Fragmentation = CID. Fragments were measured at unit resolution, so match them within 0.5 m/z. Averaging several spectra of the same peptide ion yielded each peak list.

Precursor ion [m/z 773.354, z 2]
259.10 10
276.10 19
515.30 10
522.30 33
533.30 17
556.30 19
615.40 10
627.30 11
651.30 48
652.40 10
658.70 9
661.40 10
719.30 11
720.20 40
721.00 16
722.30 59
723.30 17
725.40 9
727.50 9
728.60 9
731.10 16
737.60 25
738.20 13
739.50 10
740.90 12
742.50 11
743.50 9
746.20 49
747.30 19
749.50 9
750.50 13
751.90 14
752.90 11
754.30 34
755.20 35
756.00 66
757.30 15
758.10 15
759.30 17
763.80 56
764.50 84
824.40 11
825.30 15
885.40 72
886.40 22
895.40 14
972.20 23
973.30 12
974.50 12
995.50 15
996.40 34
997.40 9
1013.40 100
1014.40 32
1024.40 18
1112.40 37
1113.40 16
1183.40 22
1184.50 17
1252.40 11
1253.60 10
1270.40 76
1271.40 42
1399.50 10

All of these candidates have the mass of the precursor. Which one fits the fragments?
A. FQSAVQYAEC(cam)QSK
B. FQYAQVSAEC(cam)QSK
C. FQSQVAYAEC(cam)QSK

FQSAVQYAEC(cam)QSK, option A.

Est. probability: 99%
Matched peaks: y4 = 522.30, y5 = 651.30, y6 = 722.30, y7 = 885.40, y8 = 1013.40, y9 = 1112.40, y10 = 1183.40, y11 = 1270.40, b2 = 276.10, b5 = 533.30, b6 = 661.40, b7 = 824.40, b8 = 895.40, b9 = 1024.40, b12 = 1399.50, b2-NH3 = 259.10, b5-H2O = 515.30, p-H2O++ = 764.50, y5 isotope = 652.40, y6 isotope = 723.30, y7 isotope = 886.40, y8 isotope = 1014.40, y9 isotope = 1113.40, y11 isotope = 1271.40